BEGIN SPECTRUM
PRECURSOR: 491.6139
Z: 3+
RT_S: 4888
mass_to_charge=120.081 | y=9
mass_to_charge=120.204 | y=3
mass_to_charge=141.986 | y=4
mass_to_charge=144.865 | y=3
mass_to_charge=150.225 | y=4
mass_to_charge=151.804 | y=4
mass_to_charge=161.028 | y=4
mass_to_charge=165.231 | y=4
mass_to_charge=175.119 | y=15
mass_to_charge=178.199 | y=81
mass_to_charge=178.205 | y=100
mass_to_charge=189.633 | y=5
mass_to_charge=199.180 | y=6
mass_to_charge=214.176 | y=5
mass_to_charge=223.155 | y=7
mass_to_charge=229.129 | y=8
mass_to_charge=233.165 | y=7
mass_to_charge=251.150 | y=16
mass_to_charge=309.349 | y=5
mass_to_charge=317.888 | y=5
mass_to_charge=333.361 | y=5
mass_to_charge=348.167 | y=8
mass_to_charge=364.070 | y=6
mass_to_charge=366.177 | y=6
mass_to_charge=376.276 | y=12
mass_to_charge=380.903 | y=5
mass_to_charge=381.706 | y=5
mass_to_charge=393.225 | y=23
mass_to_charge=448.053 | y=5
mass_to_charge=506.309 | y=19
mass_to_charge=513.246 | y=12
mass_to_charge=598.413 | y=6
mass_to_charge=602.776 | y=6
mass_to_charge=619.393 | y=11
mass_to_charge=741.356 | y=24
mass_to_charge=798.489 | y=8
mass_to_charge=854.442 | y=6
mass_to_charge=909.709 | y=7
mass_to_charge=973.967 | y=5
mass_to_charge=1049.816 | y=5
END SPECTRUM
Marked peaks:
175.119 → y_1
393.225 → y_3
506.309 → y_4
619.393 → y_5
251.150 → b_2
366.177 → b_3
513.246 → b_4
741.356 → b_6
854.442 → b_7
229.129 → y_2-NH3
348.167 → b_3-H2O
223.155 → a_2
120.081 → Imm-F
Putative peptide: HLDFLDILLFAR [0.99]
Modifications: none; Error: +0.8 ppm; Share of listed intensity explained: 34%; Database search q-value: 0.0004; Source protein: Cytochrome P450 4A14 (Cyp4a14, O35728); Residues: 285-296; Taxon: Mus musculus

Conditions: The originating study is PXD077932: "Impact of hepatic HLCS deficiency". The sample was taken from Mus musculus. Recorded for this sample: run type: fraction series; material: liver; genotype: Hlcs floxed; time: 24 h fasted; tmt mix: eGFP-injected control and iCre-injected Hlcs liver knockout; fraction: 10. Protein cleavage by trypsin. Mass spectrometer: Orbitrap Fusion Lumos. Fragmentation method: HCD.